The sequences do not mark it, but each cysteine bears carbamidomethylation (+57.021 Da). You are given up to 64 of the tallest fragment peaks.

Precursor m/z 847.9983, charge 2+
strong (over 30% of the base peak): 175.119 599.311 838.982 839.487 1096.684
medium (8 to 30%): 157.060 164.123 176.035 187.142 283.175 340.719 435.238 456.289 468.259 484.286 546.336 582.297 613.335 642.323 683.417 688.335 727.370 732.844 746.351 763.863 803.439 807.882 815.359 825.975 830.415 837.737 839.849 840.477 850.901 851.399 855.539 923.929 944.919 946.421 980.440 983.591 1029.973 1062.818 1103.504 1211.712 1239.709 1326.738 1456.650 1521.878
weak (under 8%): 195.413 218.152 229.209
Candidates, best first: {"VLRDN[Deamidated]IQGITKPAIR": "99%"}
Modifications: deamidation on N5 | Formula: C74H131N23O22 | Error: -1.1 ppm | Explained intensity: 43% | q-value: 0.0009
Annotated peaks:
m/z 175.119: y1
m/z 456.289: y4
m/z 484.286: b4
m/z 582.297: b5-NH3
m/z 599.311: b5
m/z 838.982: parent-H2O++
m/z 839.487: parent-NH3++
m/z 855.539: y8
m/z 983.591: y9
m/z 1096.684: y10
m/z 1211.712: y11
m/z 1239.709: b11
m/z 1326.738: y12

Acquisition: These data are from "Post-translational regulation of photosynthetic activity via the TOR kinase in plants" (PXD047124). Organism(s): Nicotiana benthamiana. The study asks how TOR kinase regulates the chloroplast ppGpp synthase RSH3. Proteomic runs in Nicotiana benthamiana leaves test proximity labelling of proteins by TurboID-LST8 against a TurboID-YFP control (with or without co-expressed RSH3-GFP, 30 min or 2 h biotin). They also map phosphosites on immunoprecipitated RSH3 N-terminal region-GFP after TOR inhibition with AZD-8055 or a mock control. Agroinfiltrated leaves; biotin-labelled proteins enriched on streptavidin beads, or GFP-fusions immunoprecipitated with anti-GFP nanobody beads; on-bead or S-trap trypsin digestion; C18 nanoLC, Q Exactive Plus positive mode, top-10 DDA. Sample conditions: material: leaf; treatment: vehicle (DMSO). enzyme=trypsin. Fragmentation technique: HCD.